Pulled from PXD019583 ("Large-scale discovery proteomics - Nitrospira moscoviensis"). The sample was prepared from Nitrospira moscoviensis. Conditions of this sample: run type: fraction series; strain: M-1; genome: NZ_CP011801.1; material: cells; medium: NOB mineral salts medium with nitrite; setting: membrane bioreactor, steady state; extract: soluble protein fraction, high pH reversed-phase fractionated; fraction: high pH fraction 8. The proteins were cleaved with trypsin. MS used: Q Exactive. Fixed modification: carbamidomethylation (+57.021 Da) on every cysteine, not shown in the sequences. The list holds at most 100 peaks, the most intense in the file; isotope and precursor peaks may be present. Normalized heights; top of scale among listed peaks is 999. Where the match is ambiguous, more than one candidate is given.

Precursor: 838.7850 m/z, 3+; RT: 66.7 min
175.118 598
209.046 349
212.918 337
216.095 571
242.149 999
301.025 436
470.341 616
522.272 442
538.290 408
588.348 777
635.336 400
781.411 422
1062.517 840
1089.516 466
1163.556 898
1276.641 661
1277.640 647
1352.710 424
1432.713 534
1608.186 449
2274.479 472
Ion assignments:
175.118: y1
216.095: internal-NT
242.149: b3
538.290: b6-H2O
588.348: y6
1062.517: y11
1163.556: y12
1276.641: y13
1277.640: y13 isotope
1432.713: y15
Best hit: IGAVNTIVADKGVLTGSNTDATGALR
Chance of being right: 90%
Modified residues: none; Molecular formula: C106H184N32O38; Calculated mass: 2513.3449 Da; Error: -4.7 ppm; Explained intensity: 59%; Backbone bonds with an ion: 7 of 25; From protein: Shikimate dehydrogenase (NADP(+)) (aroE, A0A0K2G7A2); Location: 90-115; Taxon: Nitrospira moscoviensis; Precursor neutral mass: 2513.333 Da; Order not shown by the fragments: I1-A3, V4-K11, G12-V13, G16-D20, A21-L25